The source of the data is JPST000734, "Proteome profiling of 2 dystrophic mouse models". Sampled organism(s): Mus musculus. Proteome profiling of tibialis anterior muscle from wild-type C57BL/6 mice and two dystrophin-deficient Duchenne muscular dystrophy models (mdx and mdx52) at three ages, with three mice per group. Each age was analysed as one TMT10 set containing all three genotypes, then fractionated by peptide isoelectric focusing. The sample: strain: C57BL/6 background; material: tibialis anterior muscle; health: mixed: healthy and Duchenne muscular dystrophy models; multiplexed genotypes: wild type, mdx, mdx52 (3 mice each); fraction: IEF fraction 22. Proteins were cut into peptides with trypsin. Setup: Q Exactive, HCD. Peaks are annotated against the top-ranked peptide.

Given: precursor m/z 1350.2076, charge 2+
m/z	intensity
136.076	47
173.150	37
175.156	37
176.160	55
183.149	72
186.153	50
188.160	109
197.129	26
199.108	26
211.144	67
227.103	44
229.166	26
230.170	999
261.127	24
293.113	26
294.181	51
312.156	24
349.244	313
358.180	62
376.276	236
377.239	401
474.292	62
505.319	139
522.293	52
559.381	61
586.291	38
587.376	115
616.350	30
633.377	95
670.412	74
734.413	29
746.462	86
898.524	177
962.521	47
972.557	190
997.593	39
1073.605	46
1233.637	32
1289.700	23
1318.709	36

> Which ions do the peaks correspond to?
376.276 -> y1 +K[TMT6plex] | 505.319 -> y2 +E | 633.377 -> y3 +Q | 746.462 -> y4 +L | 972.557 -> y6 +PE | 1073.605 -> y7 +T | 1233.637 -> y8 +C[Carbamidomethyl] | 377.239 -> b1 +[TMT6plex]-F | 474.292 -> b2 +P | 587.376 -> b3 +L | 734.413 -> b4 +M[Oxidation] | 962.521 -> b6 +LD | 616.350 -> y3-NH3 | 670.412 -> b4-CH4SO | 898.524 -> b6-CH4SO | 997.593 -> b7-CH4SO | 1289.700 -> b9-CH4SO | 349.244 -> a1 | 559.381 -> a3 | 183.149 -> int. PL-CO | 199.108 -> int. TP | 211.144 -> int. PL | 227.103 -> int. PE | 261.127 -> int. LM[Oxidation] | 293.113 -> int. YE | 358.180 -> int. PLM[Oxidation] | 586.291 -> int. PLM[Oxidation]LD | 136.076 -> imm Y | 230.170 -> cleaved tag

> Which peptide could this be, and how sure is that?
[TMT6plex]-FPLM[Oxidation]LDVYELC[Carbamidomethyl]TPELQEK[TMT6plex] (confidence 99%)

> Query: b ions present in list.
b1, b2, b3, b4 and b6.

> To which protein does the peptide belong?
Ubiquitin carboxyl-terminal hydrolase 14 (Usp14, Q9JMA1), residues 349 to 366.

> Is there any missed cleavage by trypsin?
None were missed.